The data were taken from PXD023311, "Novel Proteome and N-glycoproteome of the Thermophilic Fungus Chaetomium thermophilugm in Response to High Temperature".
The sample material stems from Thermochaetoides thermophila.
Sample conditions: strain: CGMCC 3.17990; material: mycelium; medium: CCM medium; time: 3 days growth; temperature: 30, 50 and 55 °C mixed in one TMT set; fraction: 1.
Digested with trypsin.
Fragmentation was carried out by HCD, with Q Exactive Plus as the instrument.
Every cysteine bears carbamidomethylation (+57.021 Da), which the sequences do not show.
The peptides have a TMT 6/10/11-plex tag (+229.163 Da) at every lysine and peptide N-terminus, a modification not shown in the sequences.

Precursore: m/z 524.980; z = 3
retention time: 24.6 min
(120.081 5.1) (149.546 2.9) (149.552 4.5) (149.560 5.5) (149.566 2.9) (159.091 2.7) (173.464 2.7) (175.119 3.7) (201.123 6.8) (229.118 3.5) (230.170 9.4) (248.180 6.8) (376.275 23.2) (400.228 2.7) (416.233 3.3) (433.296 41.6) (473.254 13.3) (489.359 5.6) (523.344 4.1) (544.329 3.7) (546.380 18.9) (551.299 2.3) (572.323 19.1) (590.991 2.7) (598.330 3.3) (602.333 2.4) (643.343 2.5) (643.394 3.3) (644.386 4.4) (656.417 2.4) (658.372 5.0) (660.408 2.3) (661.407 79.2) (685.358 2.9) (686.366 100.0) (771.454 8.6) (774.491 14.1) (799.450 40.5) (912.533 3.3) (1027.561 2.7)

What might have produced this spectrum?
ADGVNIIN[Deamidated]LGK (very high, 99%)

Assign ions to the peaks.
int(IN[Deamidated]-CO) 201.123, int(IN[Deamidated]) 229.118, whole tag 230.170, y1 376.275, b2 416.233, y2 433.296, b3 473.254, a4 544.329, y3 546.380, b4 572.323, y4-H2O 643.394, y4-NH3 644.386, a5 658.372, y4 661.407, b5 686.366, a6 771.454, y5 774.491, b6 799.450, b7 912.533, b8 1027.561

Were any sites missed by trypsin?
Zero missed sites.